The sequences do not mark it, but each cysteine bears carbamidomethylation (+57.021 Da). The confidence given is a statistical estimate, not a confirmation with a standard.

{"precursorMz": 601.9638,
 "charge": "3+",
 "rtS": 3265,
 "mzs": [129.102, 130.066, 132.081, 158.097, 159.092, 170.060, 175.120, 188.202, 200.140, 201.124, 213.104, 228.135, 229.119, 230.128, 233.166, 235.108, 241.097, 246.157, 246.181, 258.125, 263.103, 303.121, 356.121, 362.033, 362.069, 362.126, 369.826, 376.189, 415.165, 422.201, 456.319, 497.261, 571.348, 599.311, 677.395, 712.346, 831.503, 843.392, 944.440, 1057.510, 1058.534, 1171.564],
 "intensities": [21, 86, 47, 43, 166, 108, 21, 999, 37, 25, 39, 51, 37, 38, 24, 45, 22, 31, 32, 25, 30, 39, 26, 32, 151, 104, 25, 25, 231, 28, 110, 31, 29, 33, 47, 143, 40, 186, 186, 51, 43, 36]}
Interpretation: WADFLNLTMNTNHAR, 99%
Mods: none
Species: Dictyostelium discoideum
Residues whose order the peaks leave open: W1-A2, D3-L5, N10-T11, N12-H13
Annotated peaks:
175.120 y1
246.157 y2
497.261 y4
712.346 y6
843.392 y7
422.201 y7++
944.440 y8
1057.510 y9
1171.564 y10
258.125 b2
230.128 a2
376.189 internal-DFL
159.092 immonium W

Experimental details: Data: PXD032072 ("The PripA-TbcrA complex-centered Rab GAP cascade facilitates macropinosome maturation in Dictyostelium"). The sample derives from Dictyostelium discoideum. The proteins underwent trypsin digestion. Acquisition: HCD on Q Exactive.